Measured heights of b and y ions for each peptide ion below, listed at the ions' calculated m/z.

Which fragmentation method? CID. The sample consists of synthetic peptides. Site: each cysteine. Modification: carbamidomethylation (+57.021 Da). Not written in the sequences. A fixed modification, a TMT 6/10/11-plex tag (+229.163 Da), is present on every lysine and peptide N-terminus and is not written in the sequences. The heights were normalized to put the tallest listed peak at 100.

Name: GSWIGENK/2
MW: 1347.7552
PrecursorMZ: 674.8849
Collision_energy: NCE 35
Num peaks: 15
287.192 31 b1+
374.224 27 b2+
376.276 22 y1+
488.277 1 y6++
490.319 70 y2+
531.793 31 y7++
560.303 100 b3+
619.361 16 y3+
676.383 2 y4+
730.409 21 b5+
789.467 66 y5+
859.451 61 b6+
973.494 28 b7+
975.546 34 y6+
1062.578 21 y7+

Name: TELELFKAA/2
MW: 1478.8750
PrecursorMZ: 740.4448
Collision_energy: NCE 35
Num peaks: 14
331.218 6 b1+
460.260 29 b2+
518.350 15 y3+
573.345 17 b3+
660.402 100 b7++
665.418 27 y4+
695.921 67 b8++
702.387 41 b4+
778.502 34 y5+
815.471 26 b5+
907.545 23 y6+
962.540 20 b6+
1020.629 32 y7+
1149.672 18 y8+

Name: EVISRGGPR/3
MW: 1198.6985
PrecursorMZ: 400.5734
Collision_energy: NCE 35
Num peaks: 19
136.589 4 y2++
175.119 21 y1+
193.611 5 y4++
271.662 5 y5++
272.172 10 y2+
315.178 7 y6++
329.193 15 y3+
359.213 32 b1+
371.720 12 y7++
386.215 100 y4+
407.753 14 b5++
421.254 52 y8++
436.264 4 b6++
458.281 85 b2+
464.774 54 b7++
513.301 50 b8++
542.316 1 y5+
571.365 41 b3+
658.397 7 b4+

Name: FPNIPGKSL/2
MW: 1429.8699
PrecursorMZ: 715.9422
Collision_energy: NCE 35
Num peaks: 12
377.239 45 b1+
527.827 3 y8++
576.392 2 y3+
588.334 12 b3+
606.879 12 b7++
633.413 4 y4+
650.395 9 b8++
701.418 31 b4+
730.466 80 y5+
843.550 7 y6+
957.593 3 y7+
1054.646 100 y8+

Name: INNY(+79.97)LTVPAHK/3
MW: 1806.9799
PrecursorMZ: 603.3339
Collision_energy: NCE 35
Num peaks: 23
257.171 54 y2++
292.690 10 y3++
341.216 99 y4++
343.254 3 b1+
376.276 42 y1+
390.750 15 y5++
441.274 2 y6++
457.297 2 b2+
497.816 4 y7++
513.335 25 y2+
571.340 15 b3+
584.372 22 y3+
676.352 2 y9++
681.424 100 y4+
716.863 6 b10++
733.374 4 y10++
780.493 4 y5+
814.370 13 b4+
881.541 3 y6+
927.454 8 b5+
1028.502 13 b6+
1127.570 41 b7+
1295.660 2 b9+

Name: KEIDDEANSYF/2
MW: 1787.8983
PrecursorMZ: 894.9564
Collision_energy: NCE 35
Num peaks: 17
329.150 2 y2+
530.225 76 y4+
587.428 6 b1+
594.829 26 b6++
630.348 29 b7++
687.369 75 b8++
716.471 27 b2+
730.885 100 b9++
812.417 55 b10++
829.555 7 b3+
845.331 2 y7+
944.582 27 b4+
1059.609 26 b5+
1188.651 10 b6+
1259.688 13 b7+
1373.731 6 b8+
1460.763 3 b9+

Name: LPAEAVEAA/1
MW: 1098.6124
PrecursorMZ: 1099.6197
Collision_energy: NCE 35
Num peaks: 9
343.254 14 b1+
440.307 5 b2+
511.344 7 b3+
640.387 42 b4+
711.424 56 b5+
757.373 33 y8+
810.492 78 b6+
939.535 100 b7+
1010.572 98 b8+

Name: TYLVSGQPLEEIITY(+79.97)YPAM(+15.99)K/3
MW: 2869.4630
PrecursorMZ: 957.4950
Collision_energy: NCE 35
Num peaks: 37
331.218 1 b1+
346.204 4 y4++
376.276 17 y1+
427.736 13 y5++
494.281 2 b2+
523.311 1 y2+
549.251 1 y6++
594.348 8 y3+
599.774 6 y7++
607.365 4 b3+
656.317 10 y8++
691.401 65 y4+
706.434 20 b4+
712.859 6 y9++
793.466 8 b5+
841.901 6 y11++
850.487 10 b6+
854.464 100 y5+
898.443 18 y12++
946.970 8 y13++
978.546 35 b7+
1010.999 2 y14++
1039.510 2 y15++
1075.599 4 b8+
1083.026 6 y16++
1097.494 42 y6+
1132.560 1 y17++
1188.683 8 b9+
1198.542 27 y7+
1270.634 2 y19++
1311.626 17 y8+
1317.725 8 b10+
1424.710 2 y9+
1446.768 7 b11+
1553.752 1 y10+
1559.852 8 b12+
1672.936 10 b13+